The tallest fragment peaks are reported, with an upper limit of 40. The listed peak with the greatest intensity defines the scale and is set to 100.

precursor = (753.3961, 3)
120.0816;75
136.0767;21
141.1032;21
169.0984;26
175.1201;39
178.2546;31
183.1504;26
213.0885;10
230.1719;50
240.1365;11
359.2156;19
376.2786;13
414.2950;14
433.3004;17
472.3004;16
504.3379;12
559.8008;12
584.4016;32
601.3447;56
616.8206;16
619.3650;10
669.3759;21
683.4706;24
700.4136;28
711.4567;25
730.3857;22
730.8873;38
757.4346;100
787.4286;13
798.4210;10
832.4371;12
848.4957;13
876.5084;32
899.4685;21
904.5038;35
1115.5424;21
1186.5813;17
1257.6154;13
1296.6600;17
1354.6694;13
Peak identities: 120.0816 is immonium F, 136.0767 is immonium Y, 141.1032 is PA-CO internal, 169.0984 is PA internal, 175.1201 is y1, 230.1719 is cleaved tag, 240.1365 is PAA internal, 359.2156 is b1, 472.3004 is b2, 601.3447 is b3, 669.3759 is y5, 700.4136 is b4, 757.4346 is b5, 798.4210 is y6, 876.5084 is a6, 899.4685 is y7, 904.5038 is b6, 1115.5424 is y9, 1186.5813 is y10, 1257.6154 is y11, 1354.6694 is y12
What it could be:
1. [+229.1629]-EIEVGFPAASETEYAFLR	very high
Monoisotopic mass: 2257.1470 Da | Precursor error: +8.6 ppm | Matched intensity: 64% | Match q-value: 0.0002 | Protein: 2-isopropylmalate synthase (leuA, Q24PE3) | Protein's organism: Desulfitobacterium hafniense | Measured neutral mass: 2257.166 Da | Order taken from the database: S10-E11, Y14-L17

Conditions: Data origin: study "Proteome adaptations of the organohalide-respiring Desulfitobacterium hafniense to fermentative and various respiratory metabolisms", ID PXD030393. This sample is of Desulfitobacterium hafniense DCB-2 origin. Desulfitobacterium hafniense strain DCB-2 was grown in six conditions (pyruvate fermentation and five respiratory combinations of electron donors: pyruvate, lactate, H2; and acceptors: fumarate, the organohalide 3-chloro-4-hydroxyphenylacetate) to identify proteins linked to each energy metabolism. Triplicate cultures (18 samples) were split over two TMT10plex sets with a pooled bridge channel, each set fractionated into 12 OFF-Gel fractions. Conditions of this sample: strain: DCB-2; material: cells; extract: OFF-Gel peptide fraction; fraction: 01. The digest was prepared with trypsin. The measurements used Orbitrap Fusion Lumos as the mass spectrometer and HCD for fragmentation.